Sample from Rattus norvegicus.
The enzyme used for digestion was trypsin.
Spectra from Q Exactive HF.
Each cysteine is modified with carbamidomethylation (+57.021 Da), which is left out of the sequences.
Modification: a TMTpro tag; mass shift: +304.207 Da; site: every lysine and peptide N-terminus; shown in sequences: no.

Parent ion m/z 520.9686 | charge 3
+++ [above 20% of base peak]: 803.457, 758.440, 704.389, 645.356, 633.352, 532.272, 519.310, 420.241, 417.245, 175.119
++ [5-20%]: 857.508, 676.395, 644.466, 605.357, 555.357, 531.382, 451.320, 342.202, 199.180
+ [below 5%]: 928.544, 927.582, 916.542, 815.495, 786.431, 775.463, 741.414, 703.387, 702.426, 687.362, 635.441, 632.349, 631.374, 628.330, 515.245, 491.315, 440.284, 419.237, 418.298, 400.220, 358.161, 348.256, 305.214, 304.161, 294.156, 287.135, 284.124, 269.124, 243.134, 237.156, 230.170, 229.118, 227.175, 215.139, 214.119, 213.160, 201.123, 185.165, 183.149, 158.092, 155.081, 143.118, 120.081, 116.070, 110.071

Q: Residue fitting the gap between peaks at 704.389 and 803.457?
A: The spacing of 99.068 matches valine (V), whose residue mass is 99.068.

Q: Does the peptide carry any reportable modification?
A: No.

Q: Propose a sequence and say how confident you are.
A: DVNAVLIDLER
Probability: 0.99
Could also be: none in contention

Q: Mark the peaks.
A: 158.092 y1-17, 175.119 y1, 185.165 internal VL-28, 199.180 internal LI-28, 201.123 internal ID-28, 213.160 internal VL, 214.119 internal VN, 215.139 internal LE-28, 227.175 internal LI, 229.118 internal ID, 243.134 internal LE, 287.135 y2-17, 304.161 y2, 305.214 tag ion, 342.202 internal LID, 358.161 internal DLE, 400.220 y3-17, 417.245 y3, 420.241 b1, 491.315 a2, 515.245 y4-17, 519.310 b2, 532.272 y4, 605.357 a3, 628.330 y5-17, 633.352 b3, 645.356 y5, 676.395 a4, 687.362 b4-17, 704.389 b4, 741.414 y6-17, 758.440 y6, 775.463 a5, 786.431 b5-17, 803.457 b5, 857.508 y7, 916.542 b6, 928.544 y8

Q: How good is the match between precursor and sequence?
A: That is an error of -0.3 ppm, since the calculated m/z is 520.9687.

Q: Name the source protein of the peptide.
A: Double-stranded RNA-specific adenosine deaminase (Adar, P55266), residues 279 to 289.

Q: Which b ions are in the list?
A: b1, b2, b3, b4, b5 and b6.

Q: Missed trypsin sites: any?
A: No site was missed.